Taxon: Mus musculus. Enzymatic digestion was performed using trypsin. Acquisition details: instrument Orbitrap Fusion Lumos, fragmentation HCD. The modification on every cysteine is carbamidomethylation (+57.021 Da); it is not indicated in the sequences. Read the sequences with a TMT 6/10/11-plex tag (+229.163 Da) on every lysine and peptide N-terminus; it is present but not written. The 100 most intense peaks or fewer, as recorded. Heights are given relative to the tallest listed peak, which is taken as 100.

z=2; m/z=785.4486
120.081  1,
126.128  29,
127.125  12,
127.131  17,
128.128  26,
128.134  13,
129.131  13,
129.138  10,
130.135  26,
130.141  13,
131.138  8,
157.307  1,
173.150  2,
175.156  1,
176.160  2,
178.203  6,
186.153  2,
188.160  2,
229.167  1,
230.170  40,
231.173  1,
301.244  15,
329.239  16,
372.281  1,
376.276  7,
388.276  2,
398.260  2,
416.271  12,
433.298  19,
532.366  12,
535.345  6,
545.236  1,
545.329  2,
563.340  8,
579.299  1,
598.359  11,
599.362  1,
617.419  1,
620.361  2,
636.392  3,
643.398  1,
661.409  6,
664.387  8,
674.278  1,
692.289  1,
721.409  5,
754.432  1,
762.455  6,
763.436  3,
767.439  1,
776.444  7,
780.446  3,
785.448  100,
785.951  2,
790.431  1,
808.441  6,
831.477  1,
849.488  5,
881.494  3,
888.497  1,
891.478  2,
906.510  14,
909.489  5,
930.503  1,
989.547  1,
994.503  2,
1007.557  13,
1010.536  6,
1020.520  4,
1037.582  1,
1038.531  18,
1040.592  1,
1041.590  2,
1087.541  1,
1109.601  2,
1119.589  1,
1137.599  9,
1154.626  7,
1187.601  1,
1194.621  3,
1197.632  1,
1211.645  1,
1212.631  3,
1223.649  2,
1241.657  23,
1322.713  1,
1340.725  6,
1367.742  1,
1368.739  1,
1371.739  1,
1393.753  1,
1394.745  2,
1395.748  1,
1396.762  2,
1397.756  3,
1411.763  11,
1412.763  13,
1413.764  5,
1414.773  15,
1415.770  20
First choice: VSFTGSTEVGK (confident)
Elemental formula: C64[13C]8H118N14[15N]2O22
Error: +0.7 ppm
Matched intensity: 81%
Cleavages seen: 10 of 10
Source protein: Aldehyde dehydrogenase, cytosolic 1 (Aldh1a7, O35945)
Position in protein: 242-252
Protein's organism: Mus musculus
Order taken from the database: none
Assigned peaks:
mz,ion
785.448,p++
230.170,whole tag
126.128,tag reporter
128.128,tag reporter
130.135,tag reporter
1241.657,y10
433.298,y2
1038.531,b8
127.131,tag reporter
329.239,b1
301.244,a1
906.510,y7
130.141,tag reporter
128.134,tag reporter
1007.557,y8
129.131,tag reporter
416.271,b2
532.366,y3
127.125,tag reporter
129.138,tag reporter
1137.599,b9
563.340,b3
131.138,tag reporter
664.387,b4
776.444,p-H2O++
1154.626,y9
376.276,y1
762.455,y5
661.409,y4
808.441,b6
1010.536,a8
535.345,a3
849.488,y6
721.409,b5
909.489,b7
1020.520,b8-H2O
1194.621,b10
780.446,a6
636.392,a4
881.494,a7
785.951,p++ 13C
891.478,b7-H2O
545.329,b3-H2O
1223.649,y10-H2O
388.276,a2
1109.601,a9
398.260,b2-H2O
643.398,y4-H2O
989.547,y8-H2O
1119.589,b9-H2O
790.431,b6-H2O
231.173,whole tag 13C
888.497,y7-H2O
120.081,imm F
831.477,y6-H2O